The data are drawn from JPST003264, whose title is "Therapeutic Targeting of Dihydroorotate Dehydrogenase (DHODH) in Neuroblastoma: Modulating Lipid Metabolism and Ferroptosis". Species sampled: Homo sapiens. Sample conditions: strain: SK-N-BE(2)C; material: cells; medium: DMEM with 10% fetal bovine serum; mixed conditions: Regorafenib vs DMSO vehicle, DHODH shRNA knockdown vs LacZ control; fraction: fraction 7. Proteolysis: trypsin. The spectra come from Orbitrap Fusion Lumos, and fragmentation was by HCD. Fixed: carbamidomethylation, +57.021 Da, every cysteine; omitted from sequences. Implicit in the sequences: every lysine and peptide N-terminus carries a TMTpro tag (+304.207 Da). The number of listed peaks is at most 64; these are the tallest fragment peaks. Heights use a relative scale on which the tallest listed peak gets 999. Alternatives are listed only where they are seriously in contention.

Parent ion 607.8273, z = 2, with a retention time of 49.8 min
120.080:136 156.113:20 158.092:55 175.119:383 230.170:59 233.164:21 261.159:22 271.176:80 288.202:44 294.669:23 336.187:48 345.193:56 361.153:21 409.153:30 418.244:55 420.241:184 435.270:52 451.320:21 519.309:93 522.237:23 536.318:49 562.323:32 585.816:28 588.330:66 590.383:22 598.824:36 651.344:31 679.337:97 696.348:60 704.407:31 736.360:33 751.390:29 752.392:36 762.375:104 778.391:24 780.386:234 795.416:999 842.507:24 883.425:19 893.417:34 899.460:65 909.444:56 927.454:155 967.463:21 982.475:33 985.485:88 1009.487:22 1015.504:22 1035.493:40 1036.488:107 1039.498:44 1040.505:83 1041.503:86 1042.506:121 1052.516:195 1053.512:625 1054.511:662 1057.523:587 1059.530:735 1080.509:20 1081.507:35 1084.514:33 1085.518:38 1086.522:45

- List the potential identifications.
  DVCTFLR (confidence 99%)

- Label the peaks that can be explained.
  m/z 795.42: y6
m/z 175.12: y1
m/z 780.39: b4
m/z 420.24: b1
m/z 927.45: b5
m/z 120.08: imm F
m/z 762.38: b4-H2O
m/z 679.34: b3
m/z 519.31: b2
m/z 271.18: y2-NH3
m/z 899.46: a5
m/z 696.35: y5
m/z 909.44: b5-H2O
m/z 158.09: y1-NH3
m/z 418.24: y3-NH3
m/z 435.27: y3
m/z 536.32: y4
m/z 288.20: y2
m/z 752.39: a4
m/z 598.82: parent-H2O++
m/z 651.34: a3
m/z 409.15: int. CTF
m/z 778.39: y6-NH3
m/z 522.24: int. CTFL
m/z 361.15: int. VCT

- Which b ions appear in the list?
  b1, b2, b3, b4 and b5.

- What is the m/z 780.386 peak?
  m/z 780.386 represents b4, namely the first 4 residues (DVCT), charge 1+.

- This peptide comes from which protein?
  Cytochrome c1, heme protein, mitochondrial (CYC1, P08574), residues 269 to 275.